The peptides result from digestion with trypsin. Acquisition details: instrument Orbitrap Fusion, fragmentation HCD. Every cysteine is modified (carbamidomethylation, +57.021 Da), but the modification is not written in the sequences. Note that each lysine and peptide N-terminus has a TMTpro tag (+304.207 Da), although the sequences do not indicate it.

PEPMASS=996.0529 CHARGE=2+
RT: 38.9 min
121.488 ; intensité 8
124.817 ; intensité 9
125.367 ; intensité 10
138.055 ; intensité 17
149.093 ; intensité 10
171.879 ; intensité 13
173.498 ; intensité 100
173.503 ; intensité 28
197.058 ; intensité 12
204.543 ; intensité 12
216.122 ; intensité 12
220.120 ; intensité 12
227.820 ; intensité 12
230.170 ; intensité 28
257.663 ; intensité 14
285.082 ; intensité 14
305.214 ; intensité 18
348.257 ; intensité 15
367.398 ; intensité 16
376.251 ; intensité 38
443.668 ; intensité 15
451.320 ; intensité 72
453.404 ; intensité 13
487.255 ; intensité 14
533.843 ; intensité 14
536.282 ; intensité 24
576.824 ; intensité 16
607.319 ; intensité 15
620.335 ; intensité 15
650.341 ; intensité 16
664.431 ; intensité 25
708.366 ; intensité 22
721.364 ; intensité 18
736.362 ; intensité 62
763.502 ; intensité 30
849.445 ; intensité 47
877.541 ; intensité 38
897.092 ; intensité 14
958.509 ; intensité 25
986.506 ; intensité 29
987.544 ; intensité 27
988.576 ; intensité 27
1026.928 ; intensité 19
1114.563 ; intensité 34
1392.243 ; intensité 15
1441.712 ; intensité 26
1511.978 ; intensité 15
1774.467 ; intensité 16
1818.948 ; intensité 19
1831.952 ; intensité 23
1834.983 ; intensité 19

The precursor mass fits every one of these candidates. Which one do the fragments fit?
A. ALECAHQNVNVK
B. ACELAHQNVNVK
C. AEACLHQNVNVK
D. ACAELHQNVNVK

Pick D, ACAELHQNVNVK. Number of matched b and y ions: 10 for A, 11 for B, 11 for C and 13 for D.

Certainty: firm, 99%
Identified fragments:
- 305.21: tag ion
- 348.26: a1
- 376.25: b1
- 451.32: y1
- 536.28: b2
- 607.32: b3
- 664.43: y3
- 708.37: a4
- 721.36: b10(2+)
- 736.36: b4
- 763.50: y4
- 849.45: b5
- 877.54: y5
- 958.51: a6
- 986.51: b6
- 987.54: p-17(2+)
- 988.58: y6-17
- 1114.56: b7
- 1441.71: b10